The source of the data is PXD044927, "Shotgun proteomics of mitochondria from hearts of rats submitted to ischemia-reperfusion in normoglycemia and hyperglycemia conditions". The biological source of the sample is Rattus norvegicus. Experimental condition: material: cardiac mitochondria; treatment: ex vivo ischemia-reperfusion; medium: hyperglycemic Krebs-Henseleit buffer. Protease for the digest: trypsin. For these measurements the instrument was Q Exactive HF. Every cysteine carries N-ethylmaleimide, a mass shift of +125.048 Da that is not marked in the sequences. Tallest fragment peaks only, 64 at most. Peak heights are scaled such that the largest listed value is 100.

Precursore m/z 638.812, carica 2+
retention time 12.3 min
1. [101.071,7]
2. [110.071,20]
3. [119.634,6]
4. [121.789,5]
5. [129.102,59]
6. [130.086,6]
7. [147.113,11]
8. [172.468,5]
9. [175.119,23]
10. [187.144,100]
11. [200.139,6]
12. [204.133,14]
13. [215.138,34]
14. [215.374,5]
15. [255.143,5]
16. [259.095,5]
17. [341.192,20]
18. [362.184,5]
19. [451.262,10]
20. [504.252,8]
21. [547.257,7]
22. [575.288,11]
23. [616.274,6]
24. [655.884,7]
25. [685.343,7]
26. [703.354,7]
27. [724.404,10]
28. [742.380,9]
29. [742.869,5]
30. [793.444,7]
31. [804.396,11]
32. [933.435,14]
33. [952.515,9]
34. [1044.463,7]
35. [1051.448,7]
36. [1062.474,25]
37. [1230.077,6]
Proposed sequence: TLEETQAYHGK [firm]
Molecular formula: C55H85N15O20; Monoisotopic mass: 1275.6095 Da; Matched intensity: 70%; Cleavages seen: 9 of 10; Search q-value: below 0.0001; Taxon: Rattus norvegicus; Order not shown by the fragments: T1-L2
Labelled peaks:
101.07  immonium Q
110.07  immonium H
129.10  y1-H2O
130.09  y1-NH3
147.11  y1
187.14  a2
204.13  y2
215.14  b2
341.19  y3
504.25  y4
575.29  y5
703.35  y6
804.40  y7
933.44  y8
1044.46  y9-H2O
1062.47  y9